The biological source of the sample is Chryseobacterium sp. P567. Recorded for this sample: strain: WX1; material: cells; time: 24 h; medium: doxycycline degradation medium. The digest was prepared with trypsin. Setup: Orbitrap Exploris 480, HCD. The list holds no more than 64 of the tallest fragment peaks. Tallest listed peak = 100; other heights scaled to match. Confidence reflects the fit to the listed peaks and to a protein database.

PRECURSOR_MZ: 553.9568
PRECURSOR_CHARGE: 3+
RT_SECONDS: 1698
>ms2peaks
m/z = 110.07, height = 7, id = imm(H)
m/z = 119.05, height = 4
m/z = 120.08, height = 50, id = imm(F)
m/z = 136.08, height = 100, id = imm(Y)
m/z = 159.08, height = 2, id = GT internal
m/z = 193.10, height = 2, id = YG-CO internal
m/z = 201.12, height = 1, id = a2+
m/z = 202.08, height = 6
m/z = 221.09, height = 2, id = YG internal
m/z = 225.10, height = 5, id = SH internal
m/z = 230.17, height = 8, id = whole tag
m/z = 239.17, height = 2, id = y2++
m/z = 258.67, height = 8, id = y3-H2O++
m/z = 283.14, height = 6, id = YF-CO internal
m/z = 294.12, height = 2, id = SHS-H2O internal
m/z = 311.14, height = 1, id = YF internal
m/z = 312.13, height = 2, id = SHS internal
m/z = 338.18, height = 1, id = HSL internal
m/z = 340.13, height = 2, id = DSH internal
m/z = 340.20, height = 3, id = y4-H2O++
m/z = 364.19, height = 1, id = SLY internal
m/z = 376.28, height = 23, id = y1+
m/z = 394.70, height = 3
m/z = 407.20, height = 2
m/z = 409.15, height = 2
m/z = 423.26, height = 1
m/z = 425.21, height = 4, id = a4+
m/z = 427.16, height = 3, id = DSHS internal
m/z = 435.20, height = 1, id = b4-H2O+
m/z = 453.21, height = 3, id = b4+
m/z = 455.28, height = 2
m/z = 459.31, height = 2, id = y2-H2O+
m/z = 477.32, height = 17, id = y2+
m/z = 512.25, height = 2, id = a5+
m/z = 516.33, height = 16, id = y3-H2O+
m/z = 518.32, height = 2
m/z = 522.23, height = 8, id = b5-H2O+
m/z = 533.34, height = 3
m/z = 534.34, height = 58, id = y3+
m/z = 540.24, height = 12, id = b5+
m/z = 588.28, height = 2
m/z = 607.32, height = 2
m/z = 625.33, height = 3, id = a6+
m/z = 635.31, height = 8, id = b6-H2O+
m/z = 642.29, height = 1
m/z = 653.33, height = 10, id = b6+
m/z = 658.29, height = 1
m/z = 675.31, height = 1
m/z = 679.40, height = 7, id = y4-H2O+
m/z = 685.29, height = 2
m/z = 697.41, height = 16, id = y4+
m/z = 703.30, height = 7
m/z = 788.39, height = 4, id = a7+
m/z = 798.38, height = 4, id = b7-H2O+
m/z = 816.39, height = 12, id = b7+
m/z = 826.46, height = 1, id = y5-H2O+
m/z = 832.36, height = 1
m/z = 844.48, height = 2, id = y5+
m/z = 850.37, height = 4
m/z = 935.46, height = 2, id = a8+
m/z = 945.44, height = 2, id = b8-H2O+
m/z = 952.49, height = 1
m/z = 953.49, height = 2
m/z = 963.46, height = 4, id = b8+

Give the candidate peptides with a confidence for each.
1. IDSHSLYFYGTK[+229.1629] - 99%